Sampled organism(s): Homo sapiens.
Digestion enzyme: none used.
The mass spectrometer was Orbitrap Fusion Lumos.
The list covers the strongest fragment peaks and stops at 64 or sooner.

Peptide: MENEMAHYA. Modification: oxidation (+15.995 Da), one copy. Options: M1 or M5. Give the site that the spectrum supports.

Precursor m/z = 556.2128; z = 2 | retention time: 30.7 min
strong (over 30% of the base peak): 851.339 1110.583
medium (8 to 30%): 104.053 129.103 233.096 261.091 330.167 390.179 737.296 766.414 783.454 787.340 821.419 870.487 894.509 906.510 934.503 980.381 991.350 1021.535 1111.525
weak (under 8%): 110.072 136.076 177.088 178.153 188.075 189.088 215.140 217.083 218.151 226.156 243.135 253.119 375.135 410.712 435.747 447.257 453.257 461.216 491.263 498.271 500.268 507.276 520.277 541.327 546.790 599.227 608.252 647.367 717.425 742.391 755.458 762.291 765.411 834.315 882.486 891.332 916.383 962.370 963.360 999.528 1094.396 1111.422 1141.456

site: M5 | peptide: MENEM(ox)AHYA. M5 fits b(2) at 261.091, y(7) at 851.339 and y(8) at 980.381; the alternative, M1, fails to.

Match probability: 0.99
Peaks accounted for: imm(M) at 104.053, imm(H) at 110.072, imm(Y) at 136.076, a(2) at 233.096, y(2) at 253.119, b(2) at 261.091, b(3) at 375.135, y(3) at 390.179, y(4) at 461.216, y(5) at 608.252, y(6) at 737.296, y(7)-CH4SO at 787.340, y(7)-NH3 at 834.315, y(7) at 851.339, y(8)-CH4SO at 916.383, y(8)-H2O at 962.370, y(8)-NH3 at 963.360, y(8) at 980.381, parent at 1111.422